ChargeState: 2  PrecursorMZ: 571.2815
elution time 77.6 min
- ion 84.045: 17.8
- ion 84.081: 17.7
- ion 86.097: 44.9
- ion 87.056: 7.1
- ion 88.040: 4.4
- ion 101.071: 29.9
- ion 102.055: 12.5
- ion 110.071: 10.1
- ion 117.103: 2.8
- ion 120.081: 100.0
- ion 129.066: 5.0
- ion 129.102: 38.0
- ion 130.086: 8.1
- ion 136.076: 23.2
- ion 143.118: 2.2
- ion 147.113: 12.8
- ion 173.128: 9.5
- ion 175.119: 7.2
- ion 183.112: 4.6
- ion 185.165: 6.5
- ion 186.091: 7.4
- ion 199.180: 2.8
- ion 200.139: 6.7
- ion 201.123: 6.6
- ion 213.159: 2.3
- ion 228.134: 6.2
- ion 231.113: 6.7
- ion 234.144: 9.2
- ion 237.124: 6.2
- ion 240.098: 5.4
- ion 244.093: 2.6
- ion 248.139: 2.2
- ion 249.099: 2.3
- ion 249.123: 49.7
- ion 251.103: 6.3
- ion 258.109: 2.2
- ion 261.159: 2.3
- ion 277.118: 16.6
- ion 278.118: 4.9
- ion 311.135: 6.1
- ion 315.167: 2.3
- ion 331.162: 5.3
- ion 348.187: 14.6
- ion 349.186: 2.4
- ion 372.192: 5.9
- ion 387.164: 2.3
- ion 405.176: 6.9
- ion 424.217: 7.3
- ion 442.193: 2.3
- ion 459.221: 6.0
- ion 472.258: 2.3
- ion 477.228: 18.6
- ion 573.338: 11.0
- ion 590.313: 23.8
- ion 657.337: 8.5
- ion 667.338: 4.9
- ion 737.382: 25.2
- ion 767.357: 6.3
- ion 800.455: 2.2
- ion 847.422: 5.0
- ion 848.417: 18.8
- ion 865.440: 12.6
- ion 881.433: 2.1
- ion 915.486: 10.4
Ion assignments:
147.113 → y1 +K
234.144 → y2 +S
348.187 → y3 +N
477.228 → y4 +E
590.313 → y5 +L
737.382 → y6 +F
865.440 → y7 +Q
277.118 → b2 +FE
405.176 → b3 +Q
129.102 → y1-H2O
130.086 → y1-NH3
331.162 → y3-NH3
459.221 → y4-H2O
847.422 → y7-H2O
848.417 → y7-NH3
424.217 → y7-H2O++
387.164 → b3-H2O
249.123 → a2
240.098 → EQ-H2O internal
244.093 → EN internal
258.109 → EQ internal
261.159 → FL internal
84.045 → imm(E-H2O)
84.081 → imm(K-NH3)
86.097 → imm(L/I)
87.056 → imm(N)
101.071 → imm(Q)
102.055 → imm(E)
120.081 → imm(F)
Candidate: FEQFLENSK (99%)
Formula: C52H76N12O17 | Calculated mass: 1140.5451 Da | Precursor mass error: +2.9 ppm | Matched intensity: 72% | Backbone bonds with an ion: 7 of 8 | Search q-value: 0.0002 | Taxon: Saccharomyces cerevisiae | Neutral mass: 1140.548 Da | Residues whose order the peaks leave open: F1-E2

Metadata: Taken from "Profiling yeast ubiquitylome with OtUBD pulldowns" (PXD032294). Biological source: Saccharomyces cerevisiae. Experimental condition: material: whole cell lysate, affinity pulldown eluate; medium: YPD; time: mid-exponential phase. enzyme=trypsin. Spectra from Q Exactive.